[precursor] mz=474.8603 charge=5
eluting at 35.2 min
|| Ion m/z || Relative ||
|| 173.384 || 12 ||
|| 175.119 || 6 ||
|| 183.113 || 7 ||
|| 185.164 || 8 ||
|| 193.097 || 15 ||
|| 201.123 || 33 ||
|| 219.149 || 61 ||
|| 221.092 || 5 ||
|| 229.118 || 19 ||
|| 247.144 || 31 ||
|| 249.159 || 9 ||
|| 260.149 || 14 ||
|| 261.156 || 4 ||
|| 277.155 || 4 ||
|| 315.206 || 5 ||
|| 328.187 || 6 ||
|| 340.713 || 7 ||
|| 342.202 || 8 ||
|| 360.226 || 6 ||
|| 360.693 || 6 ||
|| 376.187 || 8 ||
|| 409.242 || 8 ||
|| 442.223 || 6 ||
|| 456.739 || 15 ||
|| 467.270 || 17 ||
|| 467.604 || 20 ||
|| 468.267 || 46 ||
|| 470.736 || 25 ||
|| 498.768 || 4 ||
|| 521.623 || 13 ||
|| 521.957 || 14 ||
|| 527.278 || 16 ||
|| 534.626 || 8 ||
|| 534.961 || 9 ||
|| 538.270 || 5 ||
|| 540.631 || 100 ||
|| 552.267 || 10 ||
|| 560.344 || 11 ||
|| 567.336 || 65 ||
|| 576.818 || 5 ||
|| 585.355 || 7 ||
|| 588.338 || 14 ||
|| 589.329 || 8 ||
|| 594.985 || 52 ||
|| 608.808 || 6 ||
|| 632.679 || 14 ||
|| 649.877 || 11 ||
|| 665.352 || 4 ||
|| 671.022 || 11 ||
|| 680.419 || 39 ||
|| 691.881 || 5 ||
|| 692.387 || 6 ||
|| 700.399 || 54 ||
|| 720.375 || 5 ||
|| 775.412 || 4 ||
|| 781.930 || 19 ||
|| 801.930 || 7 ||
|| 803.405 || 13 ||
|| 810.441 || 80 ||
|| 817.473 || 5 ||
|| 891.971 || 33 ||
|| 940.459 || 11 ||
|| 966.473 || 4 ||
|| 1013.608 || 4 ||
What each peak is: 175.119 [y1]; 193.097 [internal-YG-CO]; 201.123 [internal-LD-CO]; 219.149 [a2]; 221.092 [internal-YG]; 229.118 [internal-LD]; 247.144 [b2]; 249.159 [internal-LY-CO]; 277.155 [internal-LY]; 328.187 [internal-VLD]; 340.713 [y6^2]; 342.202 [internal-LDL]; 360.226 [b3]; 409.242 [y7^2]; 467.270 [y12^3]; 467.604 [y12^3 isotope]; 468.267 [y4]; 521.623 [y13^3]; 521.957 [y13^3 isotope]; 540.631 [y14^3]; 560.344 [a5]; 567.336 [y5]; 585.355 [y10^2]; 588.338 [b5]; 594.985 [y15^3]; 632.679 [y16^3]; 649.877 [y11^2]; 671.022 [y17^3]; 680.419 [y6]; 691.881 [y12-NH3^2]; 692.387 [y12-NH3^2 isotope]; 700.399 [y12^2]; 781.930 [y13^2]; 801.930 [y14-NH3^2]; 810.441 [y14^2]; 817.473 [y7]; 891.971 [y15^2]; 1013.608 [y9]
Top candidate: FVLDLYGYTERPVHLVGHVR, confident
Elemental formula: C111H168N30O28
Calculated monoisotopic mass: 2369.2644 Da
Precursor error: +0.3 ppm
Intensity explained: 80%
Bonds covered: 15 of 19
Protein: Lipoprotein (FEAC_01830, A0A0D8FYD6)
Residues: 94-113
Precursor neutral mass: 2369.265 Da
Order not shown by the fragments: F1-V2, P12-V13, G17-V19

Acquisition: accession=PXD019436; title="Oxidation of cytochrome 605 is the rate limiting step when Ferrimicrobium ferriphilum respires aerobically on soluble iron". Organism: Ferrimicrobium acidiphilum DSM 19497. Sample conditions: strain: DSM 19497; material: cells. Peptides were generated by digestion with trypsin. Setup: Orbitrap Fusion, HCD.